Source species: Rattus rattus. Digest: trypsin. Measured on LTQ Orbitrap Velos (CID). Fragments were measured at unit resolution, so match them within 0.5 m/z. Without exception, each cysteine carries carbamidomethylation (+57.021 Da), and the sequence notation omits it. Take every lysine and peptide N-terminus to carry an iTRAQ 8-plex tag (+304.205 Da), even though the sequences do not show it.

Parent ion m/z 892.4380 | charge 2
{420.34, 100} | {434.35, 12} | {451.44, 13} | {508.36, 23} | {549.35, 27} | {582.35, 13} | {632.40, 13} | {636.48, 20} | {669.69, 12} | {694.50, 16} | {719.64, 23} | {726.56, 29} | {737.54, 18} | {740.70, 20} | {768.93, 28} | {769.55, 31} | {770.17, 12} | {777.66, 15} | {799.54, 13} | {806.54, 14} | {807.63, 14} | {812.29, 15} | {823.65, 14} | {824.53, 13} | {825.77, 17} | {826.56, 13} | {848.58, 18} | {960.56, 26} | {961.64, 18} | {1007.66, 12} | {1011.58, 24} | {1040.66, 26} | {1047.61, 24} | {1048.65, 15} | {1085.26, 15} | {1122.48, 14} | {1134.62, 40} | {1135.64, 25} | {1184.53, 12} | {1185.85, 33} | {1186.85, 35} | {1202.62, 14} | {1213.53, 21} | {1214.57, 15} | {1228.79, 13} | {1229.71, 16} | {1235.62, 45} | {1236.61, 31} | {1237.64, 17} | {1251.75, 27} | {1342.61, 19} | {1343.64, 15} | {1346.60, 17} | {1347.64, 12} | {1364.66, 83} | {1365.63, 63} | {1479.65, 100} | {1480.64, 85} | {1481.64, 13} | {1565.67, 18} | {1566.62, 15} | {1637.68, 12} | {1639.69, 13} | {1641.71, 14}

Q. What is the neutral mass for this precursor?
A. Using (m/z − 1.00728) × 2, the mass is 1782.861 Da.

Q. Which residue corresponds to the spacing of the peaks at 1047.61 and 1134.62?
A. Measured gap 87.01 versus residue mass 87.03: a match to serine (S).

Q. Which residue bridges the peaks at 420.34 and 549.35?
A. The two peaks differ by 129.01; this matches glutamate (E), residue mass 129.04.

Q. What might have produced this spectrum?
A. DETSSSFGSFFLR
ID confidence: confident, 99%

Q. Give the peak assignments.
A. b(1) 420.34, b(2) 549.35, y(4) 582.35, b(3)-H2O 632.40, y(6) 726.56, b(4) 737.54, b(5)-H2O 806.54, y(8) 960.56, y(8) isotope 961.64, y(9) 1047.61, y(9) isotope 1048.65, y(10) 1134.62, y(10) isotope 1135.64, b(9)-H2O 1184.53, b(9) 1202.62, y(11) 1235.62, y(11) isotope 1236.61, y(12) 1364.66, y(12) isotope 1365.63

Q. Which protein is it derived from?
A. Leucine-rich PPR motif-containing protein, mitochondrial (Lrpprc, Q5SGE0, Rattus norvegicus), residues 365 to 377.

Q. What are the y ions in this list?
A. y4, y6, y8, y9, y10, y11 and y12.

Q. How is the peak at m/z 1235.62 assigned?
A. The ion observed at m/z 1235.62 is y(11). It represents the last 11 residues (TSSSFGSFFLR), charge 1+.

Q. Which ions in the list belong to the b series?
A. b1, b2, b4 and b9.